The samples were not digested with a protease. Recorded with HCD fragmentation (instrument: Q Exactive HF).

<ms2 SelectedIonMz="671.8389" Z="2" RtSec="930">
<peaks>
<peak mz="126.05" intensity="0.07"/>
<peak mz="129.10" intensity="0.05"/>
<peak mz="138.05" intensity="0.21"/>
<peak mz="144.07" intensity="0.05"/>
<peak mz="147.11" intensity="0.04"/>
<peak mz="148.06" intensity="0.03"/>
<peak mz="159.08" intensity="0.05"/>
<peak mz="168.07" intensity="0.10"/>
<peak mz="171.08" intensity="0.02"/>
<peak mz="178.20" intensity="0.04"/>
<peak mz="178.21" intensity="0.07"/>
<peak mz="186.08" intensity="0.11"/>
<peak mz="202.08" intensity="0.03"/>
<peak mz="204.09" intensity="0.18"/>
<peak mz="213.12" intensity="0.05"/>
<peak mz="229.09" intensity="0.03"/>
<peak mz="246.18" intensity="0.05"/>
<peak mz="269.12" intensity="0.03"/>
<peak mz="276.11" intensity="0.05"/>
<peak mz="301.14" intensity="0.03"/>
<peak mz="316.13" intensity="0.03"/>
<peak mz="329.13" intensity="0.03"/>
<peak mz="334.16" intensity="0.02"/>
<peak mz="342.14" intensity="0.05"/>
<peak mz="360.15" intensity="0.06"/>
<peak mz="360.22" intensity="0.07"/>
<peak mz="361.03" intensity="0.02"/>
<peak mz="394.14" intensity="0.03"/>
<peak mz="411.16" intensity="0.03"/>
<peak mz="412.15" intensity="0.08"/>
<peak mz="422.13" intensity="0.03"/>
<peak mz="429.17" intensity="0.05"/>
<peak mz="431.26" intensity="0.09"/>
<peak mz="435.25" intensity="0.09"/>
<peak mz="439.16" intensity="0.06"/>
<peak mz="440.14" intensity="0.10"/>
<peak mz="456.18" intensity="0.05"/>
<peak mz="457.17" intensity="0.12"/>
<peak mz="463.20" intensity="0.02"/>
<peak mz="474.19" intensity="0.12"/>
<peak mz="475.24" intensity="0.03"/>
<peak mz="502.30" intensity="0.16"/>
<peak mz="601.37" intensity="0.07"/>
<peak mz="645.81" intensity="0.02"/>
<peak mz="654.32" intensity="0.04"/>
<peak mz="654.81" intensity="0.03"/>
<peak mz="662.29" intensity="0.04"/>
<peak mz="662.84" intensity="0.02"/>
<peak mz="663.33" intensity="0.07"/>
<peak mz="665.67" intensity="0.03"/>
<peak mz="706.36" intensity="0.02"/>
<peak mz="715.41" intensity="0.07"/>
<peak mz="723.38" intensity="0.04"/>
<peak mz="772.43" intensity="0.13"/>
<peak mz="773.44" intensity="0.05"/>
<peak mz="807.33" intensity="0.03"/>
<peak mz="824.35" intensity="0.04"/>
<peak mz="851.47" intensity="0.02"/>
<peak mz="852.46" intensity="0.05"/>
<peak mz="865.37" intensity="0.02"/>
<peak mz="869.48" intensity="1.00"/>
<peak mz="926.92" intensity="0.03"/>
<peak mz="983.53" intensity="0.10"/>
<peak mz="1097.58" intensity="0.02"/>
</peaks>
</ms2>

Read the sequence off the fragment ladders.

In neutral form, the 2+ precursor at m/z 671.8389 has a mass of 1341.663 Da.

y ions in order from the C-terminus, measured from water plus a proton (19.018):
y1 147.11: +128.09 = K
y2 246.18: +99.07 = V
y3 360.22: +114.04 = N
y4 431.26: +71.04 = A
y5 502.30: +71.04 = A
y6 601.37: +99.07 = V
y7 715.41: +114.04 = N
y8 772.43: +57.02 = G
y9 869.48: +97.05 = P
y10 983.53: +114.05 = N
y11 1097.58: +114.05 = N
Last y ion to whole peptide (MH+): 245.09 = a mass that would fit M + N

b ions in order from the N-terminus, measured from a proton (1.007):
b2 159.08: +158.07 = a mass that would fit A + S, or G + T
b4 360.15: +201.07 = a mass that would fit N + S
b5 474.19: +114.04 = N

Across the two ladders, b 159.08 to the complement of y 1097.58: 87.02 = S

These steps get as far as <gap 158.07>SNNPGNVAANVK, leaving the gaps open.

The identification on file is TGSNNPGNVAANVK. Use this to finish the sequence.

Gap 158.07 -> TG (158.069)
Whole peptide: calculated 1341.664 Da, measured 1341.663.

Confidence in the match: very strong, 99%
Labelled peaks: 129.10 -> y1-H2O; 147.11 -> y1; 159.08 -> b2; 202.08 -> int(SN); 229.09 -> int(NN); 246.18 -> y2; 269.12 -> int(NPG); 316.13 -> int(SNN); 342.14 -> b4-H2O; 360.15 -> b4; 360.22 -> y3; 431.26 -> y4; 435.25 -> y9(2+); 456.18 -> b5-H2O; 457.17 -> b5-NH3; 474.19 -> b5; 502.30 -> y5; 601.37 -> y6; 662.84 -> parent-H2O(2+); 663.33 -> parent-NH3(2+); 715.41 -> y7; 772.43 -> y8; 824.35 -> b9-NH3; 852.46 -> y9-NH3; 869.48 -> y9; 983.53 -> y10; 1097.58 -> y11